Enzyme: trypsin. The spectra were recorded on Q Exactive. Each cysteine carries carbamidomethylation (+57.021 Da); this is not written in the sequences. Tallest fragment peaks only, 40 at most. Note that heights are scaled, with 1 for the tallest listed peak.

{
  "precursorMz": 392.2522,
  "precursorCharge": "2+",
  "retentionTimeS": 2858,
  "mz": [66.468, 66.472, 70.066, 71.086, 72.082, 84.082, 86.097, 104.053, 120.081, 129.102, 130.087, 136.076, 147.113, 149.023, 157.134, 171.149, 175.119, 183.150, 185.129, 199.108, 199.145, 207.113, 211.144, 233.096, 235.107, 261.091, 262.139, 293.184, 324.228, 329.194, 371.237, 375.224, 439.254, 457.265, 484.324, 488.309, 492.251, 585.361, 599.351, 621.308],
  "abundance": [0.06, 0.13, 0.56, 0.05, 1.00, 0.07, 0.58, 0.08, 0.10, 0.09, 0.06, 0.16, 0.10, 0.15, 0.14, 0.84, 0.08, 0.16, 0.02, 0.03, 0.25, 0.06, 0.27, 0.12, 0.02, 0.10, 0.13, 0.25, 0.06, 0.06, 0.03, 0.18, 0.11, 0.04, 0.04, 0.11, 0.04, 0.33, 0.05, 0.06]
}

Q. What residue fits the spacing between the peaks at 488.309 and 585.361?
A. A residue mass of 97.053, that of proline (P), matches the observed gap of 97.052.

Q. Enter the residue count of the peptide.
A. The peptide is 7 residues long.

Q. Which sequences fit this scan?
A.
1. VVPLLDK (high, 99%)

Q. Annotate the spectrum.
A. 70.07 immonium P | 72.08 immonium V | 84.08 immonium K-NH3 | 86.10 immonium L/I | 129.10 y_1-H2O | 130.09 y_1-NH3 | 147.11 y_1 | 171.15 a_2 | 183.15 internal PL-CO | 199.15 b_2 | 211.14 internal PL | 262.14 y_2 | 293.18 y_5^2 | 324.23 internal PLL | 375.22 y_3 | 439.25 internal PLLD | 488.31 y_4 | 585.36 y_5

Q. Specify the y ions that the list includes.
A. y1, y2, y3, y4 and y5.

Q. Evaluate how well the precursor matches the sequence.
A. Error -0.4 ppm vs. calculated m/z 392.2524.

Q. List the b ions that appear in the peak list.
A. b2.

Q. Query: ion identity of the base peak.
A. m/z 72.082 is due to immonium V, that is, the immonium ion of valine.